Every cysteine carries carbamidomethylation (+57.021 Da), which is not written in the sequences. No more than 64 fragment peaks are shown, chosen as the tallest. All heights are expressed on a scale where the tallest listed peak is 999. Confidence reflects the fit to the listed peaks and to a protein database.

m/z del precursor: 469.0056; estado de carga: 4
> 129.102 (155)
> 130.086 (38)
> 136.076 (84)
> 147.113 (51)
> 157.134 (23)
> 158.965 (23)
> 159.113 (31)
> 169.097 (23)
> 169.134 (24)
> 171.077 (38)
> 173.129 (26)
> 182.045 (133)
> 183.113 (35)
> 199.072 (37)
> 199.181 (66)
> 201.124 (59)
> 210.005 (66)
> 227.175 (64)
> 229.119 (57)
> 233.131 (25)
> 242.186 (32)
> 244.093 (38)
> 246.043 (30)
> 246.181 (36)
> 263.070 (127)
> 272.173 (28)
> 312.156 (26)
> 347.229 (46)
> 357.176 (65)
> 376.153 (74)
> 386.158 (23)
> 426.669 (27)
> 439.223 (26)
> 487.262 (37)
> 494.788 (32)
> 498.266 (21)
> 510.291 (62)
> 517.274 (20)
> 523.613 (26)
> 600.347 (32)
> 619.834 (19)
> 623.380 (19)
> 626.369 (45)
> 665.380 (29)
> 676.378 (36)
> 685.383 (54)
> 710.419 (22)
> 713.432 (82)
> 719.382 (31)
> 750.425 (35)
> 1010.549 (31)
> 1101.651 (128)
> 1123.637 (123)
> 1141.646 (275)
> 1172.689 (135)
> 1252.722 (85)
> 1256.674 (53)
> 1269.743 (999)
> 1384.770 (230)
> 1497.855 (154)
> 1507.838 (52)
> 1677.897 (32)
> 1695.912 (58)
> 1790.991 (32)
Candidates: {"IDM(ox)IDPALLRPGRFDK": "almost certain, 99%"}
Modified residues: oxidation on M3
Elemental formula: C83H137N23O24S
Theoretical neutral mass: 1871.9928 Da
Share of listed intensity explained: 57%
Bonds covered: 9 of 15
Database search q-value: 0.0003
Species: Candidatus Nitrosocaldus
Observed mass: 1871.993 Da
Order taken from the database: I1-D2, L9-R10, P11-D15
Labelled peaks:
129.102,y1-H2O
130.086,y1-NH3
147.113,y1
169.097,internal-PA
199.181,internal-LL-CO
201.124,a2
227.175,internal-LL
229.119,b2
263.070,internal-DM(ox)
312.156,b3-CH4SO
376.153,b3
494.788,y8(2+)
626.369,y11-H2O(2+)
719.382,y6
1101.651,y9
1172.689,y10
1252.722,y11-NH3
1269.743,y11
1384.770,y12
1497.855,y13
1695.912,y15-CH4SO

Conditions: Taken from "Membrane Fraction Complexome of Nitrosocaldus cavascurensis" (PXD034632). Sample species: Candidatus Nitrosocaldus cavascurensis. The study investigates the subunit composition of the archaeal ammonia monooxygenase (AMO) complex using blue-native PAGE complexome profiling of membrane protein complexes. This dataset covers the thermophilic ammonia-oxidizing archaeon Nitrosocaldus cavascurensis, grown as a bioreactor batch culture; selected gel bands from one membrane preparation were analysed by mass spectrometry. The sample: material: cell membrane fraction; medium: freshwater medium with 1 mM ammonium chloride and 1 mM pyruvate; setting: bioreactor batch culture at 68 °C, pH 7.0; extract: n-dodecyl-beta-D-maltoside solubilized membrane proteins, blue-native PAGE gel bands. Cleaved with trypsin. The instrument in this experiment was Q Exactive HF. Multiply charged fragments may be listed at their singly charged m/z, since the data were charge-deconvoluted.